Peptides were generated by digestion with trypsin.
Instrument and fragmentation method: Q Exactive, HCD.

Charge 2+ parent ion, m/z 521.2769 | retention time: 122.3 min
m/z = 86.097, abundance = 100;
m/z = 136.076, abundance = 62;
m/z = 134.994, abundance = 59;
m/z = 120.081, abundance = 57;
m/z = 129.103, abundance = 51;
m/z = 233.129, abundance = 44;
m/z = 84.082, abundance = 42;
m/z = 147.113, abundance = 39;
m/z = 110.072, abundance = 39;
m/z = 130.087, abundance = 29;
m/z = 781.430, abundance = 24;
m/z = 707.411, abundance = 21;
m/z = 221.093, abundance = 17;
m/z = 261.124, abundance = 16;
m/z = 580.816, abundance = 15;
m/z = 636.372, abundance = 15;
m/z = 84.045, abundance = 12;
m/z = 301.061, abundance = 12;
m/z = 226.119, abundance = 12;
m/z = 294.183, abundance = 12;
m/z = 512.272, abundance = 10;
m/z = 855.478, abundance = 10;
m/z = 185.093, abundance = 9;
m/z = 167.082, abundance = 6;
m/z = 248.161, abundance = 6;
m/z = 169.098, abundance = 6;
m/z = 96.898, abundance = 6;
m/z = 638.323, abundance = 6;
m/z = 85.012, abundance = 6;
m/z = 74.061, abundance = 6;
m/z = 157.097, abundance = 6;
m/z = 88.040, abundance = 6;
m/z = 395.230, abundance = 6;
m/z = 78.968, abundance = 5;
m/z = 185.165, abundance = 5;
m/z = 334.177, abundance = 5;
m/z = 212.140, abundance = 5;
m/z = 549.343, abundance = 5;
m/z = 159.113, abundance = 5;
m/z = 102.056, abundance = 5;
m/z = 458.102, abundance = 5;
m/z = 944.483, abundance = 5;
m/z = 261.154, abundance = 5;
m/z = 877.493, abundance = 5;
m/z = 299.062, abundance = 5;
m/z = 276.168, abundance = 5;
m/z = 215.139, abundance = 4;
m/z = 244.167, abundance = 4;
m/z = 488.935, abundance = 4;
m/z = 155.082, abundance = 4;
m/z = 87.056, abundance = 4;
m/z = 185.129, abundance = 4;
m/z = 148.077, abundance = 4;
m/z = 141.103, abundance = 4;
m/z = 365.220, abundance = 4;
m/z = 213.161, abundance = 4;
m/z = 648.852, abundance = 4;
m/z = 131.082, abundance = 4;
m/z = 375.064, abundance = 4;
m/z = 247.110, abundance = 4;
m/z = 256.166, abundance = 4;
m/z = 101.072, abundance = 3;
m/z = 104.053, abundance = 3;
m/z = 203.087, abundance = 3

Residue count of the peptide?
It contains 9 residues.

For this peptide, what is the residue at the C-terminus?
Lysine, written K.

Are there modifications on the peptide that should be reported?
No, none.

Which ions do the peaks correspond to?
- 147.113: y1 +K
- 294.183: y2 +F
- 365.220: y3 +A
- 549.343: y5 +AL
- 781.430: y7 +TM
- 261.124: b2 +PY
- 129.103: y1-H2O
- 130.087: y1-NH3
- 233.129: a2
- 334.177: a3
- 512.272: prec-H2O^2
- 185.129: int AL
- 203.087: int MA
- 256.166: int ALA
- 74.061: imm. T
- 84.082: imm. K-NH3
- 86.097: imm. L/I
- 104.053: imm. M
- 120.081: imm. F
- 136.076: imm. Y

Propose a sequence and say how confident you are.
  PYTMALAFK: secure, 99%

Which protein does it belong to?
5-formyltetrahydrofolate cyclo-ligase (Mthfs, Q9D110), residues 168 to 176; number of other genes with the same peptide: 1.

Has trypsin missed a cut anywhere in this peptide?
Missed cleavages: none.

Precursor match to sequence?
m/z (calc) = 521.2755; error = +2.6 ppm.